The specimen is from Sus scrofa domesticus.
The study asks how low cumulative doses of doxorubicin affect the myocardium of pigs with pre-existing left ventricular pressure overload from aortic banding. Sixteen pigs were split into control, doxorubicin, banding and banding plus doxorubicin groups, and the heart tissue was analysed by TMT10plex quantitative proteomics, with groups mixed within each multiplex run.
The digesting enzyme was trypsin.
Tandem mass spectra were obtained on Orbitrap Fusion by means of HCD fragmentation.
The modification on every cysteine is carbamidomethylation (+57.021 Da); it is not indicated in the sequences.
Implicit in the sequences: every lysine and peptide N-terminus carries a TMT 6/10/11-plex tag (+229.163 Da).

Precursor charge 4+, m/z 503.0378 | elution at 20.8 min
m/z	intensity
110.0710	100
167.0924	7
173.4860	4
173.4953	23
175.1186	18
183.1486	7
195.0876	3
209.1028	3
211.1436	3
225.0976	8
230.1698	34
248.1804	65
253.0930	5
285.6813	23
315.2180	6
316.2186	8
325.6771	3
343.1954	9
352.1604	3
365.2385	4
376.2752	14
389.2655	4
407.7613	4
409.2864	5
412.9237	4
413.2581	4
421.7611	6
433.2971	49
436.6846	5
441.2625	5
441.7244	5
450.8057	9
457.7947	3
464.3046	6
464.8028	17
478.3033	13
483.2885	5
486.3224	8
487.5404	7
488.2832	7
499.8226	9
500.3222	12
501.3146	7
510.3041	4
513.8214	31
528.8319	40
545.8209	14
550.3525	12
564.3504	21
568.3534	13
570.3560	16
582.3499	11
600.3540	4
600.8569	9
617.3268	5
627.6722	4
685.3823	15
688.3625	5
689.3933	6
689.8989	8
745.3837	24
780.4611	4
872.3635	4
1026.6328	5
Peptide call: KVGGQAGAHGAEALER, 99%
Modifications: only the fixed ones
Formula: C80[13C]8H147N25[15N]2O26
Theoretical neutral mass: 2008.1220 Da
Mass error: +0.1 ppm
Share of listed intensity explained: 37%
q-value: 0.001
Observed mass: 2008.122 Da
Peptide ends: one end was not made by the enzyme
Identified fragments: 110.07 is Imm-H | 528.83 is b7(2+) | 230.17 is cleaved tag | 745.38 is y7 | 564.35 is b8(2+) | 175.12 is y1 | 464.80 is b5(2+) | 500.32 is b6(2+) | 488.28 is y4 | 688.36 is y6 | 441.26 is b10(3+) | 617.33 is y5 | 441.72 is y8(2+)